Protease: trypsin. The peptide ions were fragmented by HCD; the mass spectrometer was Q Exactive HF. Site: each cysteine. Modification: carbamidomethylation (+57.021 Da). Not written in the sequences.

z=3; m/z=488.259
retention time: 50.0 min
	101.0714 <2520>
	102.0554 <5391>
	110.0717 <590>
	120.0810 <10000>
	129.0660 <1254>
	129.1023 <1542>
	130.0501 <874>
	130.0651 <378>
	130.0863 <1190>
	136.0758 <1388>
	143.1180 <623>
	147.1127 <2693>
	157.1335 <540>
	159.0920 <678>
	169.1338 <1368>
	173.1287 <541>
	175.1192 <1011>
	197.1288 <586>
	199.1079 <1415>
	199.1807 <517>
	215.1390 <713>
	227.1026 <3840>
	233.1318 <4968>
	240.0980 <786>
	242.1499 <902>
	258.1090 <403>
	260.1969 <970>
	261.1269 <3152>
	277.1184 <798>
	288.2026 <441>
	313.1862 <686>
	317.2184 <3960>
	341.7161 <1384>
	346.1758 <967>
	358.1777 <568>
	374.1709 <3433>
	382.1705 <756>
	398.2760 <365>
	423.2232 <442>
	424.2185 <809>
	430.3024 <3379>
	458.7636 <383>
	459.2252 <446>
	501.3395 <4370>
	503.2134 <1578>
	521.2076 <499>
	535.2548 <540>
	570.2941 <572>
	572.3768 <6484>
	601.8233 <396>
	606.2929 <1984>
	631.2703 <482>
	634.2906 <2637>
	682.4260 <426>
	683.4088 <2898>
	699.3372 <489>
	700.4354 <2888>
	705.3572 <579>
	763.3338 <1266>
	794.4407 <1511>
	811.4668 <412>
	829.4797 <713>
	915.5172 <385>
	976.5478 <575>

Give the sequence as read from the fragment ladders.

Since the precursor at m/z 488.259 has charge 3+, its neutral mass is 1461.755 Da.

From the C-terminus, the y series, with water plus one proton (19.018) as its origin:
y1 147.1127: +128.0949 = K
y2 260.1969: +113.0842 = L/I
y3 317.2184: +57.0215 = G
y4 430.3024: +113.0840 = L/I
y5 501.3395: +71.0371 = A
y6 572.3768: +71.0373 = A
y7 700.4354: +128.0586 = Q
y8 829.4797: +129.0443 = E
y9 976.5478: +147.0681 = F
Spacing between the final y ion and MH+: 486.21 = an open gap

Take a proton (1.007) as the start and read the b series from the N-terminus:
b2 261.1269: +260.1196 = a gap that may be L/I + M(+15.99), or P + Y (this step gives no order)
b3 358.1777: +97.0508 = P
b5 634.2906: +276.1129 = a gap that may be E + F (this step gives no order)
b6 763.3338: +129.0432 = E

From b 358.1777, y 976.5478 and the neutral mass: 129.04 = E

Result: [260.1196 Da]PEFEQAALGLK, incomplete where a mass is shown. Mass does not tell L from I, so L stands for either.

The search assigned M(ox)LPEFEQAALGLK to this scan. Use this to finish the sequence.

The gap of 260.1196 is M(ox)L, calculated 260.119.
Peptide mass: 1461.754 Da (calculated).

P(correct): 99%
Matched peaks: F immonium 120.0810, y_6 572.3768, E immonium 102.0554, a_2 233.1318, y_5 501.3395, y_3 317.2184, int. PE 227.1026, int. PEF 374.1709, y_4 430.3024, b_2 261.1269, y_7-NH3 683.4088, y_7 700.4354, y_1 147.1127, b_5 634.2906, Q immonium 101.0714, a_5 606.2929, int. PEFE 503.2134, y_1-H2O 129.1023, int. PE-CO 199.1079, b_6 763.3338, y_1-NH3 130.0863, y_2 260.1969, int. ALG 242.1499, int. EF 277.1184, int. EQ-H2O 240.0980, y_8 829.4797, int. AALG 313.1862, b_2-CH4SO 197.1288, y_9 976.5478, b_5-CH4SO 570.2941, b_3 358.1777, b_6-CH4SO 699.3372, int. PEFEQ 631.2703, b_4-CH4SO 423.2232, y_8-H2O 811.4668, int. EQ 258.1090, y_11 2+ 601.8233